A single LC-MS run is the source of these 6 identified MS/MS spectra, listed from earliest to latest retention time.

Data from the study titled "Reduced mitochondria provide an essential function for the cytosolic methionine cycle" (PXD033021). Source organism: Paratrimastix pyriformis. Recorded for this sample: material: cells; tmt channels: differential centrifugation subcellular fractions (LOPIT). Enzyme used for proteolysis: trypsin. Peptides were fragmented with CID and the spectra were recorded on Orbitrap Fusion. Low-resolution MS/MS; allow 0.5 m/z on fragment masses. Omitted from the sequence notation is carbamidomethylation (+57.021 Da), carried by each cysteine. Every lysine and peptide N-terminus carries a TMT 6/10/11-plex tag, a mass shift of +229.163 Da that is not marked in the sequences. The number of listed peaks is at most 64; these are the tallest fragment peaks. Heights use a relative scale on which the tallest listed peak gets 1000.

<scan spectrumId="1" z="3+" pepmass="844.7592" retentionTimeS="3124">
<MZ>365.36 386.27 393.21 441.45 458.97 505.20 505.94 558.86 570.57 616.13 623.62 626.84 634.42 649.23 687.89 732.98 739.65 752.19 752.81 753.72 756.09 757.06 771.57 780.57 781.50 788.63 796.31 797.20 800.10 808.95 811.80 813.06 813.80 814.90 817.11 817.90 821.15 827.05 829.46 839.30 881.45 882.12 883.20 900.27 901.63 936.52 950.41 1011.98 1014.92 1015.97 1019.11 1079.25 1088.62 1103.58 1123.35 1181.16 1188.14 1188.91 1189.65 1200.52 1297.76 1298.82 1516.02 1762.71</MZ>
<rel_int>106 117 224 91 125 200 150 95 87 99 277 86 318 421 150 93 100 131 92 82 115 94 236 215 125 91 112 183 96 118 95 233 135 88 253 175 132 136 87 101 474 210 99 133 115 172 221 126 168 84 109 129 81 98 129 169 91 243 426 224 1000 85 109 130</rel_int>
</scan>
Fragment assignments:
y2 +EK: 505.20
y3 +E: 634.42
y4 +H: 771.57
y4^2: 386.27
y11^2: 808.95
y14^3 +EEA: 649.23
b4^2: 458.97
b6^2 +AE: 558.86
b7^2 +E: 623.62
b8^2 +E: 687.89
b9^2 +E: 752.81
b10^2 +E: 817.11
b11^2 +E: 881.45
b12^2 +H: 950.41
b13^2 +E: 1014.92
b14^2 +E: 1079.25
Best candidate: KEEAAEEEEEEHEEK
Confidence: 0.99
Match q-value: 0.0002

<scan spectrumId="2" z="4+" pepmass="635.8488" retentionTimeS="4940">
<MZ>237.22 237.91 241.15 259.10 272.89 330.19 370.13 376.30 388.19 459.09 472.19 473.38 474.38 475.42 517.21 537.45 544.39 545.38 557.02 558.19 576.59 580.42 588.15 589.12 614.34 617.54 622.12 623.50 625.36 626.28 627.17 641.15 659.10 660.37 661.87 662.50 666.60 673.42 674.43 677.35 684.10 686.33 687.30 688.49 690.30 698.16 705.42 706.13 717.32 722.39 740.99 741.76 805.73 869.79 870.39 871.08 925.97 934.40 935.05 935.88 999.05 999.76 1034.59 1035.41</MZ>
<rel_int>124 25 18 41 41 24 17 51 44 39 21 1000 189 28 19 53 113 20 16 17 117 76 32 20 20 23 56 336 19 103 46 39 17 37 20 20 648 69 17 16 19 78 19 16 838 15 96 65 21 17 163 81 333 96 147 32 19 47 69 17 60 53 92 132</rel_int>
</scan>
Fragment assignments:
y1 +K: 376.30
y2 +P: 473.38
y2^2: 237.22
y3 +A: 544.39
y3^2: 272.89
y4 +E: 673.42
b4: 626.28
b7^2 +PAK: 576.59
b8^2 +E: 641.15
b10^2 +EA: 740.99
b11^2 +E: 805.73
b12^2 +E: 870.39
b14^2 +EE: 999.05
b15^2 +A: 1034.59
b9^2 or b5-H2O: 705.42
y2 isotope: 474.38
y3 isotope: 545.38
b4 isotope: 627.17
y4 isotope: 674.43
Best candidate: DLPAPAKEEAEEEEAPK
Confidence: 0.99
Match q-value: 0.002

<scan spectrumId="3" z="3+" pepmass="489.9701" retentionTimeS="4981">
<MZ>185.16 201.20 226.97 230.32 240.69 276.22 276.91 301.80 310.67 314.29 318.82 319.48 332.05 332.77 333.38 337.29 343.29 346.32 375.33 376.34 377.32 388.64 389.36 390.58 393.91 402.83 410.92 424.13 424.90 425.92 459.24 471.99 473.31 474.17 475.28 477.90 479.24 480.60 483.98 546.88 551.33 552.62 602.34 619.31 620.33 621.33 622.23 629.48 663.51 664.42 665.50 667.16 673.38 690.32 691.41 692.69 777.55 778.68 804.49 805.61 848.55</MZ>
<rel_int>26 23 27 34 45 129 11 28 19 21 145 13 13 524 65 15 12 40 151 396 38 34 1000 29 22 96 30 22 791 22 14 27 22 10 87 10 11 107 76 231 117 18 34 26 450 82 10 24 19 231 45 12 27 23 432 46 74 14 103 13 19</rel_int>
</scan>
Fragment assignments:
y1 +K: 376.34
y3 +ED: 620.33
y4 +A: 691.41
y4^2: 346.32
y5 +L: 804.49
y5^2: 402.83
b2^2 +LH: 240.69
b3 +A: 551.33
b3^2: 276.22
b4 +L: 664.42
b4^2: 332.77
b5 +L: 777.55
b5^2: 389.36
b6 +A: 848.55
b6^2: 424.90
b8^2 +ED: 546.88
y2-H2O: 473.31
y3-H2O: 602.34
y4-H2O: 673.38
b7-H2O^2: 480.60
y1 isotope: 377.32
y3 isotope: 621.33
b4 isotope: 665.50
b5 isotope: 778.68
y5 isotope: 805.61
Best candidate: LHALLAEDK
Confidence: 0.99
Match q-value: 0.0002

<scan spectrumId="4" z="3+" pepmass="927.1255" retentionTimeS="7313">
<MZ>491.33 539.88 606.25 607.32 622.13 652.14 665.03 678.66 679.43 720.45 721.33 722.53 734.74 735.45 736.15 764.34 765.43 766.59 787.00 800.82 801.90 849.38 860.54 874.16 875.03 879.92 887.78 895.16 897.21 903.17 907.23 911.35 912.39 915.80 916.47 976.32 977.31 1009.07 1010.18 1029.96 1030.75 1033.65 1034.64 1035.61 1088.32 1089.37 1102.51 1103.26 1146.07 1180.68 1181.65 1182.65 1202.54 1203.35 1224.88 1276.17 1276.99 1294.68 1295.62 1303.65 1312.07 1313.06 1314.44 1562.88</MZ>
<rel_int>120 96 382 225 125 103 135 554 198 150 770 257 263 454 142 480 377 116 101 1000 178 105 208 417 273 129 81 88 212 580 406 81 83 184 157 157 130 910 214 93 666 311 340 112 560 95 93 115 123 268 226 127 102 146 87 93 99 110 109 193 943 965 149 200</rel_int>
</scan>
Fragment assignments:
y7: 764.34
y9 +PD: 976.32
y10 +G: 1033.65
y11 +F: 1180.68
y16^2: 1029.96
y20^2: 1202.54
b4: 606.25
b5 +D: 721.33
b6^2 +K: 539.88
b8^2 +YN: 678.66
b10^2 +IM: 800.82
b11^2 +F: 874.16
y5 or b3: 491.33
b5 isotope: 722.53
y11 isotope: 1181.65
Best candidate: FGGDDKYNIMFGPDICGTGTR
Confidence: 0.99
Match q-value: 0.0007

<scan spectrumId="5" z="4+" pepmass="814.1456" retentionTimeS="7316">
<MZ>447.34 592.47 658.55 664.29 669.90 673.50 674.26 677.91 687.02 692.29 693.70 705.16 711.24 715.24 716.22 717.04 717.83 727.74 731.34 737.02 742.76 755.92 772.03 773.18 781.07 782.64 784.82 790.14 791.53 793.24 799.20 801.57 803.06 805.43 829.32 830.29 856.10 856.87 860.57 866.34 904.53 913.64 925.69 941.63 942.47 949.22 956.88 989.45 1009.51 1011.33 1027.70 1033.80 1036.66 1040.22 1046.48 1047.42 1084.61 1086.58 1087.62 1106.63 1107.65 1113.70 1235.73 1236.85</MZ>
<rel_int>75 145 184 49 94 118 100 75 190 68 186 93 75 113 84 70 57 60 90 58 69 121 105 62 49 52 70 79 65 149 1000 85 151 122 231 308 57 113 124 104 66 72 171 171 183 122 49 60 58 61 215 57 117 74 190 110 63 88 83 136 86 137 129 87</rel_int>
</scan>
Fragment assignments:
y5: 658.55
y7 +SD: 860.57
y8 +E: 989.45
y9 +G: 1046.48
y10^2 +H: 592.47
y15^2: 799.20
y18^2 +GID: 941.63
b4: 791.53
b7 +ISD: 1106.63
b8 +E: 1235.73
b9^2 +H: 687.02
b11^2 +GI: 772.03
y9 isotope: 1047.42
b7 isotope: 1107.65
b8 isotope: 1236.85
Best candidate: FWEVISDEHGIDPTGASHGESDLQLER
Confidence: 0.99
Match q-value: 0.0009

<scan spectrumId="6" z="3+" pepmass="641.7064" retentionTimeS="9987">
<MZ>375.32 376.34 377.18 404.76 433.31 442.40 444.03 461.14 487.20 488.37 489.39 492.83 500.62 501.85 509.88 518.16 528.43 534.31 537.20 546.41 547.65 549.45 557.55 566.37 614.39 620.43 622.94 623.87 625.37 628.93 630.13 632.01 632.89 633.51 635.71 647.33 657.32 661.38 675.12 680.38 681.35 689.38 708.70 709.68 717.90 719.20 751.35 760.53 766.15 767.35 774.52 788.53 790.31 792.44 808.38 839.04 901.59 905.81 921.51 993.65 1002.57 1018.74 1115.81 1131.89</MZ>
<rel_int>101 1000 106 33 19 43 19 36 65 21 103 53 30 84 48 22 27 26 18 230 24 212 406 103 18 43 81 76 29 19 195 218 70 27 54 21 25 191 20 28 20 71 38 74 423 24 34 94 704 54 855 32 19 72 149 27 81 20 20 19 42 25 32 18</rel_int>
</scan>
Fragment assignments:
y1 +K: 376.34
y2 +I: 489.39
y3 +G: 546.41
y4 +D: 661.38
y5 +M[Oxidation]: 808.38
y5^2: 404.76
y6 +L: 921.51
b5: 788.53
b6 +L: 901.59
b7 +T: 1002.57
b7^2: 501.85
b8 +L: 1115.81
b9^2 +M[Oxidation]: 632.01
b11^2 +DG: 717.90
b12^2 +I: 774.52
y3-H2O: 528.43
b7-H2O^2: 492.83
b8-H2O^2: 549.45
b9-H2O^2: 622.94
b10-H2O^2: 680.38
a5: 760.53
y1 isotope: 377.18
Best candidate: IVSQMLTLM[Oxidation]DGIK
Confidence: 0.99
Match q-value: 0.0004